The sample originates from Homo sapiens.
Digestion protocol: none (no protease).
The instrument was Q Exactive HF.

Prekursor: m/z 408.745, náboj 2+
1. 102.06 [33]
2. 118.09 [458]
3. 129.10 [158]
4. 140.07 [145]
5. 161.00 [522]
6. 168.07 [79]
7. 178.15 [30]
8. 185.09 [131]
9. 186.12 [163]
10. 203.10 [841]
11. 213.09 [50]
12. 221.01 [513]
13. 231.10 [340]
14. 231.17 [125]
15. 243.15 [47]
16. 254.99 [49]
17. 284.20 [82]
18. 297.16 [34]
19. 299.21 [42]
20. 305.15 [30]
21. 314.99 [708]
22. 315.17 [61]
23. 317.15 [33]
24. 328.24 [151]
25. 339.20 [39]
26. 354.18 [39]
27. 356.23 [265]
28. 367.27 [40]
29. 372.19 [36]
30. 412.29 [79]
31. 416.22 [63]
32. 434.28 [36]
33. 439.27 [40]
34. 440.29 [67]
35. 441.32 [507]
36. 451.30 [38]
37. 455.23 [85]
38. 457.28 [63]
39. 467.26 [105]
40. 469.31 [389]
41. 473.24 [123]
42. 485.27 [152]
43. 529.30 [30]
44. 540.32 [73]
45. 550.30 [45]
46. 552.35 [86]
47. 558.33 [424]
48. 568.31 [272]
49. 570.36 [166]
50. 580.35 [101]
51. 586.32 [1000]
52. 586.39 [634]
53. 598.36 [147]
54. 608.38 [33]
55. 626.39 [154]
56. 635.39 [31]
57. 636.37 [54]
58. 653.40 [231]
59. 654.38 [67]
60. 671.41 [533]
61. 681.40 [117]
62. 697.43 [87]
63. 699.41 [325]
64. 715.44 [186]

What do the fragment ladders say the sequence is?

The precursor ion at m/z 408.745 carries charge 2+, so its neutral mass is 815.475 Da.

For the y series, read from the C-terminus and start from water plus a proton (19.018):
y1 118.09: +99.07 = V
y2 231.17: +113.08 = L/I
y? 586.39: +355.22 = residues left unassigned
y? 715.44: +129.05 = E
Delta (MH+ - last y): 101.04 = T

b series, N-terminal end first, starting from the mass of a proton (1.007):
b2 231.10: +230.09 = a gap, perhaps E + T, or M + V
b4 416.22: +185.12 = a gap, perhaps G + K
b5 473.24: +57.02 = G
b6 586.32: +113.08 = L/I
b7 699.41: +113.09 = L/I
Last b ion to whole peptide (MH+, less water): 99.06 = V

Partial sequence: TE[gap 185.12]GLLV. Leu and Ile weigh the same, so both are written L.

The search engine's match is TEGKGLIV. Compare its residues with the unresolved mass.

The gap of 185.12 is GK, calculated 185.116.
Its calculated mass is 815.475 Da, and the precursor gives 815.475.

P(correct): 0.98
Ions assigned: {"102.06": "E immonium", "118.09": "y1", "203.10": "a2", "213.09": "b2-H2O", "231.10": "b2", "231.17": "y2", "243.15": "int GKG", "284.20": "int GLI", "297.16": "int EGK-H2O", "299.21": "int KGL", "315.17": "int EGK", "356.23": "int GKGL", "372.19": "int EGKG", "412.29": "int KGLI", "416.22": "b4", "455.23": "b5-H2O", "473.24": "b5", "558.33": "a6", "568.31": "b6-H2O", "586.32": "b6", "586.39": "y6", "671.41": "a7", "681.40": "b7-H2O", "697.43": "y7-H2O", "699.41": "b7", "715.44": "y7"}